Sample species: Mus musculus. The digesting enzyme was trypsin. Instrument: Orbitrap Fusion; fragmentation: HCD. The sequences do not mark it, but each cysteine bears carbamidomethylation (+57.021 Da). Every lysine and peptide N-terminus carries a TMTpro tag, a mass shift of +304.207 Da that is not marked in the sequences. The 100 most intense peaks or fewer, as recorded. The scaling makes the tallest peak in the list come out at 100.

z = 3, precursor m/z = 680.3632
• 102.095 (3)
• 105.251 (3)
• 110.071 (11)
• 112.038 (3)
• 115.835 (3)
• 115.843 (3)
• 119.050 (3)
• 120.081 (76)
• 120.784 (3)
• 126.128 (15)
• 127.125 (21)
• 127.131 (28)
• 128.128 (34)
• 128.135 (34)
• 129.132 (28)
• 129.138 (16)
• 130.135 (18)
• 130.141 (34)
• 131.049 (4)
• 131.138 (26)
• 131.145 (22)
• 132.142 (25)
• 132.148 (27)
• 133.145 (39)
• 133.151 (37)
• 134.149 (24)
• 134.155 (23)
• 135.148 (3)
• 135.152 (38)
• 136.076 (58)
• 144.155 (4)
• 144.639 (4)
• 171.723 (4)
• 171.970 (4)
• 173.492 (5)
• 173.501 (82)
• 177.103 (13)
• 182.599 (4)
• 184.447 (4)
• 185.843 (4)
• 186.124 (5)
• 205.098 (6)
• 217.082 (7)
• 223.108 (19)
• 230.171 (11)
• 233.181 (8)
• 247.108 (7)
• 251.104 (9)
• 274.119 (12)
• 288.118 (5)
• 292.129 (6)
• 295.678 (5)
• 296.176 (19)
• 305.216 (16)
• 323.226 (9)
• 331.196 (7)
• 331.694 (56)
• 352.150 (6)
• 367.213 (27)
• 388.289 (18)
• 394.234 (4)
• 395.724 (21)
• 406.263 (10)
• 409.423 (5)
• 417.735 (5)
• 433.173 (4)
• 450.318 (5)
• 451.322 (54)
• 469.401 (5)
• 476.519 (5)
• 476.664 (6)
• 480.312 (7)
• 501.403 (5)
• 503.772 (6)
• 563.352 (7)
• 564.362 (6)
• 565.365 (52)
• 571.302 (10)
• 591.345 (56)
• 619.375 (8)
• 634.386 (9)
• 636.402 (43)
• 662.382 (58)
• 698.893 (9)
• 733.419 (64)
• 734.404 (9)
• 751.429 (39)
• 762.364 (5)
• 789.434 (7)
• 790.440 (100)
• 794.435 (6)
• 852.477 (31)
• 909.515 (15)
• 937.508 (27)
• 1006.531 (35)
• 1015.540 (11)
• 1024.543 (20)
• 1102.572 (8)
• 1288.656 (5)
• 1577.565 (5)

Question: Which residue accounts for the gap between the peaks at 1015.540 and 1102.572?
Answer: Observed 87.032, residue mass 87.032, matched to serine (S).

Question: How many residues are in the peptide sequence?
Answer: The peptide is 14 residues long.

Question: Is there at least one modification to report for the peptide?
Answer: No.

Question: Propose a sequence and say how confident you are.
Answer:
* TGQAAGFSYTDANK, probability 99%

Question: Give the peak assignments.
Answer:
mz,ion
120.081,imm F
126.128,tag reporter
127.125,tag reporter
127.131,tag reporter
128.128,tag reporter
128.135,tag reporter
129.132,tag reporter
129.138,tag reporter
130.135,tag reporter
130.141,tag reporter
131.138,tag reporter
131.145,tag reporter
132.142,tag reporter
132.148,tag reporter
133.145,tag reporter
133.151,tag reporter
134.149,tag reporter
134.155,tag reporter
135.148,tag reporter
135.152,tag reporter
136.076,imm Y
177.103,internal GF-CO
205.098,internal GF
217.082,internal TD
223.108,internal SY-CO
251.104,internal SY
274.119,internal GFS-H2O
288.118,internal TDA
292.129,internal GFS
305.216,tag ion
352.150,internal SYT
367.213,y4-H2O++
406.263,b1
417.735,y5-H2O++
451.322,y1
563.352,a3
565.365,y2
591.345,b3
619.375,y3-NH3
634.386,a4
636.402,y3
662.382,b4
733.419,b5
734.404,y4-NH3
751.429,y4
790.440,b6
852.477,y5
909.515,a7
937.508,b7
1006.531,b8-H2O
1015.540,y6
1024.543,b8
1102.572,y7
1288.656,b10

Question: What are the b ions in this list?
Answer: b1, b3, b4, b5, b6, b7, b8 and b10.

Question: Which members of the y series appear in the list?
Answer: y1, y2, y3, y4, y5, y6 and y7.

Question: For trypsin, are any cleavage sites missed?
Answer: There are none.

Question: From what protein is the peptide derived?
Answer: Cytochrome c, somatic (Cycs, P62897), residues 41 to 54.